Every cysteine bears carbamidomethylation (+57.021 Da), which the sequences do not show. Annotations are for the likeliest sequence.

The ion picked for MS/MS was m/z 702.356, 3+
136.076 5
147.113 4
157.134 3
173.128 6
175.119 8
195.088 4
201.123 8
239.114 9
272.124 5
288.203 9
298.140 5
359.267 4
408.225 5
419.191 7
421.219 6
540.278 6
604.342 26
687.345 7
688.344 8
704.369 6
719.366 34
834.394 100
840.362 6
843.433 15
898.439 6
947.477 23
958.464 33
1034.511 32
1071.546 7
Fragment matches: 175.119 [y1] | 288.203 [y2] | 604.342 [y5] | 719.366 [y6] | 834.394 [y7] | 947.477 [y8] | 1034.511 [y9] | 239.114 [b2] | 540.278 [b5] | 687.345 [b6] | 843.433 [b7] | 958.464 [b8] | 1071.546 [b9] | 421.219 [b4-H2O] | 173.128 [int SI-CO] | 201.123 [int SI] | 272.124 [int K(+27.99)D] | 419.191 [int FK(+27.99)D]
Sequence: THSITFK(+27.99)DLSIDDTSQIR 90%
Mods: formylation on K7 | Molecular formula: C90H145N25O33 | Calculated monoisotopic mass: 2104.0437 Da | Share of listed intensity explained: 86% | Bond coverage: 12 of 17 | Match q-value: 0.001 | Source protein: Titin (Ttn, A2ASS6) | Residues: 13771-13788 | Observed mass: 2104.046 Da

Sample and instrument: Biological source: Mus musculus. Digestion protease: trypsin. Measurements were performed with Q Exactive as the instrument.